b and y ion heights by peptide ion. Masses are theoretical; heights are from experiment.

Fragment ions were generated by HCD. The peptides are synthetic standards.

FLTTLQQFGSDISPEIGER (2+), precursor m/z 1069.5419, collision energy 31
- (175.12, 25.0%) <y1>
- (261.16, 48.0%) <b2>
- (304.16, 5.0%) <y2>
- (361.18, 56.0%) <y3>
- (362.21, 18.0%) <b3>
- (463.26, 17.0%) <b4>
- (474.27, 33.0%) <y4>
- (576.34, 12.0%) <b5>
- (603.31, 6.0%) <y5>
- (700.36, 89.0%) <y6>
- (704.40, 8.0%) <b6>
- (787.39, 74.0%) <y7>
- (832.46, 8.0%) <b7>
- (900.48, 54.0%) <y8>
- (979.52, 5.0%) <b8>
- (1015.51, 20.0%) <y9>
- (1102.54, 23.0%) <y10>
- (1159.56, 100.0%) <y11>
- (1306.63, 81.0%) <y12>
- (1434.69, 36.0%) <y13>
- (1562.74, 32.0%) <y14>
- (1675.83, 11.0%) <y15>
- (1776.88, 4.0%) <y16>
- (1777.90, 4.0%) <b16>
- (1877.92, 3.0%) <y17>

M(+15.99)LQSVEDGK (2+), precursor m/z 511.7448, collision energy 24
- (147.11, 5.6%) <y1>
- (204.13, 27.8%) <y2>
- (261.13, 52.8%) <b2>
- (319.16, 16.7%) <y3>
- (381.69, 2.8%) <y7^2>
- (389.19, 33.3%) <b3>
- (448.20, 38.9%) <y4>
- (476.22, 5.6%) <b4>
- (547.27, 13.9%) <y5>
- (575.29, 2.8%) <b5>
- (634.30, 80.6%) <y6>
- (762.36, 100.0%) <y7>
- (819.36, 5.6%) <b7>
- (875.45, 13.9%) <y8>

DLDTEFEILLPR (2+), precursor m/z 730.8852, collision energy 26
- (175.12, 16.0%) <y1>
- (229.12, 56.0%) <b2>
- (272.17, 100.0%) <y2>
- (344.15, 30.0%) <b3>
- (385.26, 49.0%) <y3>
- (445.19, 24.0%) <b4>
- (498.34, 26.0%) <y4>
- (574.24, 15.0%) <b5>
- (611.42, 17.0%) <y5>
- (616.83, 14.0%) <y10^2>
- (673.37, 9.0%) <y11^2>
- (721.30, 36.0%) <b6>
- (740.47, 38.0%) <y6>
- (850.35, 9.0%) <b7>
- (887.53, 100.0%) <y7>
- (963.43, 15.0%) <b8>
- (1016.58, 20.0%) <y8>
- (1076.51, 15.0%) <b9>
- (1117.63, 45.0%) <y9>
- (1189.60, 7.0%) <b10>
- (1232.65, 54.0%) <y10>
- (1286.65, 11.0%) <b11>
- (1345.74, 19.0%) <y11>

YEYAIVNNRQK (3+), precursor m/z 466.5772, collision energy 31
- (147.11, 3.0%) <y1>
- (293.11, 37.0%) <b2>
- (330.18, 4.0%) <y5^2>
- (379.72, 17.0%) <y6^2>
- (436.26, 41.0%) <y7^2>
- (456.18, 3.0%) <b3>
- (471.78, 48.0%) <y8^2>
- (527.21, 2.0%) <b4>
- (545.32, 10.0%) <y4>
- (553.31, 100.0%) <y9^2>
- (617.83, 28.0%) <y10^2>
- (659.36, 39.0%) <y5>
- (758.43, 44.0%) <y6>
- (871.51, 21.0%) <y7>
- (942.55, 8.0%) <y8>

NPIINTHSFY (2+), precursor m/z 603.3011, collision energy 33
- (182.08, 51.0%) <y1>
- (212.10, 35.0%) <b2>
- (325.19, 86.0%) <b3>
- (329.15, 20.0%) <y2>
- (439.23, 13.0%) <b8^2>
- (546.28, 33.0%) <y9^2>
- (553.24, 44.0%) <y4>
- (654.29, 26.0%) <y5>
- (768.33, 80.0%) <y6>
- (881.42, 100.0%) <y7>
- (994.50, 30.0%) <y8>

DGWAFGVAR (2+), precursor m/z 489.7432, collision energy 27
- (175.12, 13.0%) <y1>
- (246.16, 6.0%) <y2>
- (345.22, 3.0%) <y3>
- (359.14, 20.0%) <b3>
- (402.25, 50.0%) <y4>
- (403.72, 10.0%) <y7^2>
- (430.17, 24.0%) <b4>
- (549.31, 97.0%) <y5>
- (577.24, 5.0%) <b5>
- (620.35, 100.0%) <y6>
- (806.43, 7.0%) <y7>

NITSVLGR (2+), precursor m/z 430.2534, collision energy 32
- (175.12, 25.0%) <y1>
- (228.13, 7.0%) <b2>
- (232.14, 3.0%) <y2>
- (345.22, 9.0%) <y3>
- (444.29, 7.0%) <y4>
- (531.32, 23.0%) <y5>
- (632.37, 100.0%) <y6>

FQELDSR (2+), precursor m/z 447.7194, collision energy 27
- (175.12, 2.0%) <y1>
- (245.63, 1.0%) <y4^2>
- (262.15, 42.0%) <y2>
- (276.13, 32.0%) <b2>
- (374.19, 5.0%) <y6^2>
- (377.18, 11.0%) <y3>
- (405.18, 6.0%) <b3>
- (490.26, 20.0%) <y4>
- (619.30, 100.0%) <y5>
- (747.36, 13.0%) <y6>

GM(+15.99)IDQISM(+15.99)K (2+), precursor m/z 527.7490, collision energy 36
- (147.11, 17.0%) <y1>
- (205.06, 100.0%) <b2>
- (294.15, 24.0%) <y2>
- (318.15, 6.0%) <b3>
- (369.18, 8.0%) <y6^2>
- (381.18, 66.0%) <y3>
- (433.18, 4.0%) <b4>
- (494.26, 17.0%) <y4>
- (622.32, 13.0%) <y5>
- (737.35, 37.0%) <y6>
- (850.43, 31.0%) <y7>